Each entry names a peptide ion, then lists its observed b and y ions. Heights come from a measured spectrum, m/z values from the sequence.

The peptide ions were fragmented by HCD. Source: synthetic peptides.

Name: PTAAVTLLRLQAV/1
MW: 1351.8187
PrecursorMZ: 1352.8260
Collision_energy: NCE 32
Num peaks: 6
270.145 45 b3
341.182 100 b4
440.250 78 b5
541.298 54 b6
654.382 80 b7
923.567 89 b9

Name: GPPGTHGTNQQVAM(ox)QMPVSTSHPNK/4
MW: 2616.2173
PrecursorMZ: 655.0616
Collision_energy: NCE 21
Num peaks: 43
155.081 24 b2
252.134 2 b3
358.208 4 y3
385.693 1 y7++
410.191 1 b9++
474.220 9 b10++
481.895 4 y13+++
483.754 14 y9++
514.918 4 y14+++
538.249 20 b11++
547.262 2 b6
549.274 3 y10++
557.604 1 y15+++
582.299 1 y5
587.784 25 b12++
600.291 2 y16+++
604.284 2 b7
613.303 4 y11++
623.302 7 b13++
683.347 1 y6
686.821 13 y12++
690.995 1 y19+++
696.820 6 b14++
705.331 3 b8
722.340 55 y13++
760.849 20 b15++
770.379 8 y7
771.874 26 y14++
789.371 7 y22+++
819.374 3 b9
821.722 100 y23+++
826.369 7 b16++
835.903 9 y15++
869.448 2 y8
899.932 1 y16++
924.430 1 b18++
947.433 2 b10
956.954 1 y17++
966.500 30 y9
1075.492 2 b11
1097.541 1 y10
1174.560 1 b12
1225.599 1 y11

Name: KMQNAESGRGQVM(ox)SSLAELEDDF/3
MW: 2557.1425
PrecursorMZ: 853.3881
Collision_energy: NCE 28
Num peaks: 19
166.086 43 y1
281.113 30 y2
396.140 9 y3
525.183 9 y4
594.283 3 b11++
638.267 8 y5
643.817 7 b12++
702.324 4 b6
717.335 25 b13++
760.851 10 b14++
789.356 4 b7
804.367 23 b15++
860.909 42 b16++
896.427 63 b17++
960.949 100 b18++
1017.491 27 b19++
1082.012 16 b20++
1139.526 12 b21++
1197.039 8 b22++